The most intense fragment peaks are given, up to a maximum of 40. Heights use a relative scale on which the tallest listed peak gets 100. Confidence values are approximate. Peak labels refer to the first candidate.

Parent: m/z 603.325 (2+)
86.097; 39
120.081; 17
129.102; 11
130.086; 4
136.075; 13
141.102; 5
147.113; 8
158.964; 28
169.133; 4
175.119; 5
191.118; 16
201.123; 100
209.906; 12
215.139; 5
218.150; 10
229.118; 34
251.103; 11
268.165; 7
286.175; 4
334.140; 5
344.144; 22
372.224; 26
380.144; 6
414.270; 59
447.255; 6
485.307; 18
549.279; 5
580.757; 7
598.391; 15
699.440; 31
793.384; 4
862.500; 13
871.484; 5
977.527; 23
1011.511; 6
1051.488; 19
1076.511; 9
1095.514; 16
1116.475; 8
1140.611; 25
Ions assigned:
147.11	y1 +K
218.15	y2 +A
414.27	y4 +PV
485.31	y5 +A
598.39	y6 +L
699.44	y7 +T
862.50	y8 +Y
977.53	y9 +D
229.12	b2 +DI
344.14	b3 +D
129.10	y1-H2O
130.09	y1-NH3
201.12	a2
215.14	int(TL)
268.17	int(APV)
286.18	int(TLA)
380.14	int(DYT)
86.10	imm(L/I)
136.08	imm(Y)
Suggested sequence: DIDYTLAPVAK [99%]
Modified residues: none; Formula: C55H88N12O18; Neutral mass: 1204.635 Da; Residues the ladder does not order: D1-I2, P8-V9

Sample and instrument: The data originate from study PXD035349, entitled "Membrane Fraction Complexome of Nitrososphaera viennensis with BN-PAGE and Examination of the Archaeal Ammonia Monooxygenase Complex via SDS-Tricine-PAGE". Sample organism: Nitrososphaera viennensis EN76. Recorded for this sample: strain: EN76; material: membrane fraction; medium: freshwater medium with ammonium chloride and pyruvate; setting: continuous bioreactor culture; extract: n-dodecyl-beta-D-maltoside solubilised membrane proteins, gel bands. Digestion enzyme: trypsin. Spectra from Q Exactive HF. Charge deconvolution was applied to those fragments whose charge was readable.